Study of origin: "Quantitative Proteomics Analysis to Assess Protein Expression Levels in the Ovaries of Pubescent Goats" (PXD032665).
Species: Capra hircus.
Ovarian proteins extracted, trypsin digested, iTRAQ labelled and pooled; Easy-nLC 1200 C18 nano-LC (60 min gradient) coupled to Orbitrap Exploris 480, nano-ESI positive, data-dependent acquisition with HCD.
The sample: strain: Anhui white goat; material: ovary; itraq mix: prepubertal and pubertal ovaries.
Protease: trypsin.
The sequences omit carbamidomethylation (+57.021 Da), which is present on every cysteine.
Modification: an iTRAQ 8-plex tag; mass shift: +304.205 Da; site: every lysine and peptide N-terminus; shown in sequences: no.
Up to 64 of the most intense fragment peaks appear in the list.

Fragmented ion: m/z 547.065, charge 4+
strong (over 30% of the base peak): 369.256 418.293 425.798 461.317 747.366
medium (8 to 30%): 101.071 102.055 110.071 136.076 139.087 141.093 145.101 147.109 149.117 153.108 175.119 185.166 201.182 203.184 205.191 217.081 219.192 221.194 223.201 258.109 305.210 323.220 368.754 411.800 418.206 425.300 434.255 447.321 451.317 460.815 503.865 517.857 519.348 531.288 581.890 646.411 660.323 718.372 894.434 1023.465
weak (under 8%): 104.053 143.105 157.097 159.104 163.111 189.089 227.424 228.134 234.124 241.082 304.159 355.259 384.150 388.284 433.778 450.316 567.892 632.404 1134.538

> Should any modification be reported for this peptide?
No, none to report.

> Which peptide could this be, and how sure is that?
{"KLALQEFSELNER": "99%"}

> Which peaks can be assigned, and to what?
m/z 101.071: Q immonium
m/z 102.055: E immonium
m/z 175.119: y(1)
m/z 217.081: int. SE
m/z 228.134: int. LN
m/z 258.109: int. QE
m/z 304.159: y(2)
m/z 305.210: whole tag
m/z 369.256: b(1)++
m/z 418.206: y(3)
m/z 425.798: b(2)++
m/z 461.317: b(3)++
m/z 517.857: b(4)++
m/z 531.288: y(4)
m/z 581.890: b(5)++
m/z 646.411: b(6)++
m/z 660.323: y(5)
m/z 747.366: y(6)
m/z 894.434: y(7)
m/z 1023.465: y(8)